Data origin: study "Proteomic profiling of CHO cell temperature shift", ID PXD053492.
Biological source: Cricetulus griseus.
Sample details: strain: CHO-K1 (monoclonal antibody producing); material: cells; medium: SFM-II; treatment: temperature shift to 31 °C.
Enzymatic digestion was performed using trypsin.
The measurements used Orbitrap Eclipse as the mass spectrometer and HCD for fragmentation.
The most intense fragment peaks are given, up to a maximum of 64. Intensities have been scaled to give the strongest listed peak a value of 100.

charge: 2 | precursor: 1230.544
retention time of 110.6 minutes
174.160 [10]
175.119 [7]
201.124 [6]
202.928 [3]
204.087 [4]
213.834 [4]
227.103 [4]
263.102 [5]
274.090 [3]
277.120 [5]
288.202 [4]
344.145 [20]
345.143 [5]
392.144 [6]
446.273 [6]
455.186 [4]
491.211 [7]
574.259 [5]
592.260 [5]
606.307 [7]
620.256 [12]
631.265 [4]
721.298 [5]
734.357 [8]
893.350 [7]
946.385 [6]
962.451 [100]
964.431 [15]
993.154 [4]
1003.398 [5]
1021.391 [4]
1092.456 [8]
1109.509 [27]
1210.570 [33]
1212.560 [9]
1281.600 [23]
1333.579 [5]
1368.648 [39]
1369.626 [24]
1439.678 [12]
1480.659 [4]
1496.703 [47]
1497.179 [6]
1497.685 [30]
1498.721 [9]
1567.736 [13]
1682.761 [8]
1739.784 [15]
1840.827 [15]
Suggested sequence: DLDFETGDAGASATFPMQC(cam)SALR
Confidence: almost certain
Other candidates: nothing close
Modified residues: carbamidomethylation on C19
Molecular formula: C103H158N28O38S2
Monoisotopic mass: 2459.0733 Da
Intensity explained: 77%
Bond coverage: 18 of 22
From protein: Eukaryotic translation initiation factor 5A (Eif5a, A0A8C2MWQ9)
Protein positions: 4-26
Observed mass: 2459.073 Da
Peak annotations:
174.160 [10] <unknown>
175.119 [7] <y1>
201.124 [6] <a2>
202.928 [3] <unknown>
204.087 [4] <unknown>
213.834 [4] <unknown>
227.103 [4] <unknown>
263.102 [5] <int. DF>
274.090 [3] <unknown>
277.120 [5] <int. FE>
288.202 [4] <y2>
344.145 [20] <b3>
345.143 [5] <int. TGDA>
392.144 [6] <int. DFE>
446.273 [6] <y4>
455.186 [4] <unknown>
491.211 [7] <b4>
574.259 [5] <unknown>
592.260 [5] <a5>
606.307 [7] <y5>
620.256 [12] <b5>
631.265 [4] <unknown>
721.298 [5] <b6>
734.357 [8] <y6>
893.350 [7] <b8>
946.385 [6] <b9-H2O>
962.451 [100] <y8>
964.431 [15] <unknown>
993.154 [4] <unknown>
1003.398 [5] <b10-H2O>
1021.391 [4] <b10>
1092.456 [8] <b11>
1109.509 [27] <y9>
1210.570 [33] <y10>
1212.560 [9] <unknown>
1281.600 [23] <y11>
1333.579 [5] <b14-H2O>
1368.648 [39] <y12>
1369.626 [24] <unknown>
1439.678 [12] <y13>
1480.659 [4] <unknown>
1496.703 [47] <y14>
1497.179 [6] <unknown>
1497.685 [30] <unknown>
1498.721 [9] <unknown>
1567.736 [13] <y15>
1682.761 [8] <y16>
1739.784 [15] <y17>
1840.827 [15] <y18>